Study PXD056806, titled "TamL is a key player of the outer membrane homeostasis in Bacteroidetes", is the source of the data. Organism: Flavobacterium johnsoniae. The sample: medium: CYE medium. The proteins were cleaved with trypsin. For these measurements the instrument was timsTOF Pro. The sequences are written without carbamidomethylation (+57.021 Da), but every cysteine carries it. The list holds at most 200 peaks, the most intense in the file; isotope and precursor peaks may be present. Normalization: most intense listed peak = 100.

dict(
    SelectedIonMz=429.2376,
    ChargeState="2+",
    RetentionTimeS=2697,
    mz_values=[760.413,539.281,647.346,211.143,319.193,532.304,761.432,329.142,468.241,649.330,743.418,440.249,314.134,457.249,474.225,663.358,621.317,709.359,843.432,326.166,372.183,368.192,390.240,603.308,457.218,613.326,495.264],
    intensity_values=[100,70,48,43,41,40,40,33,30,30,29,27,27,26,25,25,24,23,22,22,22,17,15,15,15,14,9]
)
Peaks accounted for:
319.193 y3 +ATK
390.240 y4 +A
532.304 y6 +AA
647.346 y7 +D
760.413 y8 +L
211.143 b2 +PL
326.166 b3 +D
468.241 b5 +AA
539.281 b6 +A
440.249 a5
329.142 internal-DAAA
Best candidate: PLDAAAATK 0.95
Formula: C37H64N10O13; Mass error: -5.6 ppm; Backbone bonds with an ion: 5 of 8; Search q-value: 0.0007; Source protein: RagB/SusD domain protein (Fjoh_2044, A5FI96); Residues: 304-312; Measured neutral mass: 856.461 Da; Peptide ends: one end was not made by the enzyme; Order not shown by the fragments: A7-K9